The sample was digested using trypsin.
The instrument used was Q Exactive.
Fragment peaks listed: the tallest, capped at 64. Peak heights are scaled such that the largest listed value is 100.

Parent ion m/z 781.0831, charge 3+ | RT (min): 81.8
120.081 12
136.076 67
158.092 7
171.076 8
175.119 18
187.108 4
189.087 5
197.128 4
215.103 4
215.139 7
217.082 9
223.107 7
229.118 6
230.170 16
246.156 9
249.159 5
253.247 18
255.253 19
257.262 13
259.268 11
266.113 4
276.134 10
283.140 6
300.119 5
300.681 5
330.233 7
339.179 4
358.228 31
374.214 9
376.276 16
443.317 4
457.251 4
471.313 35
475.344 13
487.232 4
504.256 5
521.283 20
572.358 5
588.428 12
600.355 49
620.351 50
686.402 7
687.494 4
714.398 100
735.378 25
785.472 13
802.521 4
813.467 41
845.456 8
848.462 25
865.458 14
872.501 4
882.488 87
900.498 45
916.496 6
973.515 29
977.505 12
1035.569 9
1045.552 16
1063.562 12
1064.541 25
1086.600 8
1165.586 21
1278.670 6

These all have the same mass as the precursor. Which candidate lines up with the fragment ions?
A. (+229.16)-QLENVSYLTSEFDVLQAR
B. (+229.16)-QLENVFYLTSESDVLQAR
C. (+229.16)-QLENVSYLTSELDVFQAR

Answer: C, (+229.16)-QLENVSYLTSELDVFQAR.

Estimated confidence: 99%
Fragment matches: Imm-F 120.081 | Imm-Y 136.076 | y1-NH3 158.092 | internal TS-H2O 171.076 | y1 175.119 | internal VS 187.108 | internal TS 189.087 | internal LT-H2O 197.128 | internal DV 215.103 | internal LT 215.139 | internal SE 217.082 | internal LD 229.118 | intact tag 230.170 | y2 246.156 | internal FQ 276.134 | a1 330.233 | b1 358.228 | y3 374.214 | a2 443.317 | b2 471.313 | y4-NH3 504.256 | y4 521.283 | a3 572.358 | b3 600.355 | y5 620.351 | a4 686.402 | b4 714.398 | y6 735.378 | a5 785.472 | b5 813.467 | y7 848.462 | a6 872.501 | b6-H2O 882.488 | b6 900.498 | y8 977.505 | a7 1035.569 | b7-H2O 1045.552 | b7 1063.562 | y9 1064.541 | y10 1165.586 | y11 1278.670